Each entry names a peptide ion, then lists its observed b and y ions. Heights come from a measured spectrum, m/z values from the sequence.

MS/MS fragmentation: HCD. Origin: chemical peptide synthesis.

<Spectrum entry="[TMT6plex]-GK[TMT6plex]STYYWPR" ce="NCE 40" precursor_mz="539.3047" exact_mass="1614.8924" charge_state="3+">
<ions>
  <ion productMz="175.1190" h="45" assignment="y1"/>
  <ion productMz="272.1717" h="33" assignment="y2"/>
  <ion productMz="287.1917" h="6" assignment="b1"/>
  <ion productMz="322.7284" h="4" assignment="b2^2"/>
  <ion productMz="366.2444" h="6" assignment="b3^2"/>
  <ion productMz="416.7683" h="46" assignment="b4^2"/>
  <ion productMz="458.2510" h="10" assignment="y3"/>
  <ion productMz="498.2999" h="100" assignment="b5^2"/>
  <ion productMz="579.8316" h="72" assignment="b6^2"/>
  <ion productMz="621.3143" h="15" assignment="y4"/>
  <ion productMz="665.3613" h="4" assignment="y8^2"/>
  <ion productMz="672.8713" h="9" assignment="b7^2"/>
  <ion productMz="721.3976" h="9" assignment="b8^2"/>
  <ion productMz="784.3777" h="14" assignment="y5"/>
  <ion productMz="832.5293" h="3" assignment="b4"/>
  <ion productMz="885.4254" h="8" assignment="y6"/>
  <ion productMz="972.4574" h="11" assignment="y7"/>
  <ion productMz="995.5926" h="10" assignment="b5"/>
  <ion productMz="1158.6559" h="9" assignment="b6"/>
</ions>
</Spectrum>

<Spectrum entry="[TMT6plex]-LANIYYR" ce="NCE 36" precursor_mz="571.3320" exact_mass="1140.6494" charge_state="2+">
<ions>
  <ion productMz="175.1190" h="85" assignment="y1"/>
  <ion productMz="338.1823" h="6" assignment="y2"/>
  <ion productMz="343.2543" h="40" assignment="b1"/>
  <ion productMz="414.2914" h="17" assignment="b2"/>
  <ion productMz="501.2456" h="11" assignment="y3"/>
  <ion productMz="528.3343" h="63" assignment="b3"/>
  <ion productMz="614.3297" h="5" assignment="y4"/>
  <ion productMz="641.4184" h="100" assignment="b4"/>
  <ion productMz="728.3726" h="14" assignment="y5"/>
  <ion productMz="799.4097" h="49" assignment="y6"/>
  <ion productMz="804.4817" h="90" assignment="b5"/>
  <ion productMz="967.5450" h="28" assignment="b6"/>
</ions>
</Spectrum>

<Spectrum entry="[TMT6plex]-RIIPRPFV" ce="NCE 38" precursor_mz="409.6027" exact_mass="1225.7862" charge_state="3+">
<ions>
  <ion productMz="118.0863" h="19" assignment="y1"/>
  <ion productMz="193.6393" h="64" assignment="b1^2"/>
  <ion productMz="250.1813" h="12" assignment="b2^2"/>
  <ion productMz="265.1547" h="14" assignment="y2"/>
  <ion productMz="306.7234" h="71" assignment="b3^2"/>
  <ion productMz="355.2498" h="10" assignment="b4^2"/>
  <ion productMz="362.2074" h="24" assignment="y3"/>
  <ion productMz="386.2713" h="12" assignment="b1"/>
  <ion productMz="433.3003" h="2" assignment="b5^2"/>
  <ion productMz="499.3554" h="5" assignment="b2"/>
  <ion productMz="518.3085" h="10" assignment="y4"/>
  <ion productMz="612.4395" h="7" assignment="b3"/>
  <ion productMz="615.3613" h="100" assignment="y5"/>
  <ion productMz="709.4922" h="5" assignment="b4"/>
  <ion productMz="728.4454" h="12" assignment="y6"/>
  <ion productMz="841.5294" h="14" assignment="y7"/>
</ions>
</Spectrum>

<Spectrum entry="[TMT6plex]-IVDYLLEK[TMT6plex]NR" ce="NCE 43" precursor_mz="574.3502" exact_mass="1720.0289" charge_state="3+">
<ions>
  <ion productMz="175.1190" h="24" assignment="y1"/>
  <ion productMz="289.1619" h="5" assignment="y2"/>
  <ion productMz="323.7135" h="8" assignment="y3^2"/>
  <ion productMz="343.2543" h="30" assignment="b1"/>
  <ion productMz="388.2348" h="1" assignment="y4^2"/>
  <ion productMz="442.3227" h="15" assignment="b2"/>
  <ion productMz="444.7769" h="3" assignment="y5^2"/>
  <ion productMz="501.3189" h="3" assignment="y6^2"/>
  <ion productMz="557.3496" h="100" assignment="b3"/>
  <ion productMz="582.8505" h="21" assignment="y7^2"/>
  <ion productMz="640.3640" h="3" assignment="y8^2"/>
  <ion productMz="646.4198" h="6" assignment="y3"/>
  <ion productMz="689.8983" h="7" assignment="y9^2"/>
  <ion productMz="720.4130" h="39" assignment="b4"/>
  <ion productMz="775.4623" h="9" assignment="y4"/>
  <ion productMz="833.4970" h="19" assignment="b5"/>
  <ion productMz="888.5464" h="10" assignment="y5"/>
  <ion productMz="946.5811" h="6" assignment="b6"/>
  <ion productMz="1001.6305" h="7" assignment="y6"/>
  <ion productMz="1075.6237" h="3" assignment="b7"/>
  <ion productMz="1164.6938" h="6" assignment="y7"/>
  <ion productMz="1279.7208" h="7" assignment="y8"/>
  <ion productMz="1378.7892" h="5" assignment="y9"/>
</ions>
</Spectrum>